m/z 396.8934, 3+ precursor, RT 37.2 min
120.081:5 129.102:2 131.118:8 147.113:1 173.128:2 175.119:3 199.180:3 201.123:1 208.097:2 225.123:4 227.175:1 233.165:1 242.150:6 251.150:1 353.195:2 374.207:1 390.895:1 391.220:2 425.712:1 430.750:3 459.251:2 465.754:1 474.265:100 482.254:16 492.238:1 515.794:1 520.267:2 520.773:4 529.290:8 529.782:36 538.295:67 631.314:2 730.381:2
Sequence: LQSLVRMWR 0.99
PTMs: none | Molecular formula: C53H89N17O12S | Precursor error: -1.1 ppm | Precursor neutral mass: 1187.658 Da | Order not fixed by the main ion series: V5-R6, M7-W8
Peak annotations:
y1	175.119
y3	492.238
y5^2+	374.207
y6^2+	430.750
y7^2+	474.265
y8^2+	538.295
b2	242.150
y4-NH3	631.314
y5-NH3	730.381
y7-NH3^2+	465.754
y8-H2O^2+	529.290
y8-NH3^2+	529.782
b2-NH3	225.123
precursor-NH3^3+	391.220
int(SL-CO)	173.128
int(SL)	201.123

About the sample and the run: Recorded for this sample: run type: standard. Fragmentation was done with HCD. Origin: chemical peptide synthesis.